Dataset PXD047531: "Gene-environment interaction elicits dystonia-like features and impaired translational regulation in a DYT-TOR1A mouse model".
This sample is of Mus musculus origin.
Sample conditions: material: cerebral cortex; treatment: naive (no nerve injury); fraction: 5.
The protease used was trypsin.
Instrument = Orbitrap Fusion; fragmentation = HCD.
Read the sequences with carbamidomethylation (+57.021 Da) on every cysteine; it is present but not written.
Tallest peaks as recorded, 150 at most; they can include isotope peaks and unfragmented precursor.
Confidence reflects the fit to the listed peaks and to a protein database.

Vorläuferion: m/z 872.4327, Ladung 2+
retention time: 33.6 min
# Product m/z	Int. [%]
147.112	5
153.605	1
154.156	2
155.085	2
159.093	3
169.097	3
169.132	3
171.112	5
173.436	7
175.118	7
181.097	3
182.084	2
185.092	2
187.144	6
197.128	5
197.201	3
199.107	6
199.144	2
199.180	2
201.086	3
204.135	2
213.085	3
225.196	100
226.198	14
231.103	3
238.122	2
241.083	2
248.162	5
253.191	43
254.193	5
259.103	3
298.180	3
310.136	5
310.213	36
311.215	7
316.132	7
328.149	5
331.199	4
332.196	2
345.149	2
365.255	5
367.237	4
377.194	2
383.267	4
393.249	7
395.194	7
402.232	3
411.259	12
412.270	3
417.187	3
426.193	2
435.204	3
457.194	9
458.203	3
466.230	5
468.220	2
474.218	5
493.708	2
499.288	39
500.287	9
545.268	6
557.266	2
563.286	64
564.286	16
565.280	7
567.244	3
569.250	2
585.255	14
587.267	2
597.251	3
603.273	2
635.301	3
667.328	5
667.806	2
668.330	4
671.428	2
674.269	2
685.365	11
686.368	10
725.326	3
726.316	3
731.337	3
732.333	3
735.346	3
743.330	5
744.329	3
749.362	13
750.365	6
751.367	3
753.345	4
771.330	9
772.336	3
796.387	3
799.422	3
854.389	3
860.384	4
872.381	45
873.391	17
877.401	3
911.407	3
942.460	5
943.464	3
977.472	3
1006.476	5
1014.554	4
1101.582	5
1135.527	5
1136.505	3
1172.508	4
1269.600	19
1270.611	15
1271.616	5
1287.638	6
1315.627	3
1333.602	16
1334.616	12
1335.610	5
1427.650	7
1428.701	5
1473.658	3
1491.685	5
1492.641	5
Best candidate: [Delta:H(2)C(2)]-LLGTPTEEQWPAM[Oxidation]TK - 90%
Monoisotopic mass: 1742.8549 Da
Intensity explained: 62%
Cleavages seen: 11 of 14
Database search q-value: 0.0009
Protein match: Cyclin-dependent kinase 5 (Cdk5, P49615)
Residues: 218-232
Residues the ladder does not order: L1-L2, P5-T6, E8-Q9
Fragment matches: {"225.196": "a2+", "563.286": "y5+", "253.191": "b2+", "499.288": "y5-CH4SO+", "310.213": "b3+", "564.286": "y5+ M+1", "1333.602": "y11+", "585.255": "internal PTEEQ", "226.198": "a2+ M+1", "749.362": "y6+", "411.259": "b4+", "1334.616": "y11+ M+1", "685.365": "y6-CH4SO+", "686.368": "y6-CH4SO+ M+1", "500.287": "y5-CH4SO+ M+1", "771.330": "internal PTEEQW", "457.194": "internal PTEE", "316.132": "internal PAM[Oxidation]", "395.194": "y3+", "393.249": "b4-H2O+", "311.215": "b3+ M+1", "199.107": "internal TP", "750.365": "y6+ M+1", "545.268": "y5-H2O+", "328.149": "internal PTE", "466.230": "y4+", "147.112": "y1+", "248.162": "y2+", "254.193": "b2+ M+1", "1491.685": "y13+", "1135.527": "y9+", "1335.610": "y11+ M+2", "171.112": "internal LG", "1006.476": "y8+", "383.267": "a4+", "331.199": "y3-CH4SO+", "860.384": "y7-NH3+", "159.093": "imm. W", "732.333": "y6-NH3+", "772.336": "internal PTEEQW M+1", "181.097": "internal TP-H2O", "1473.658": "y13-H2O+", "751.367": "y6+ M+2", "402.232": "y4-CH4SO+", "169.097": "internal PA"}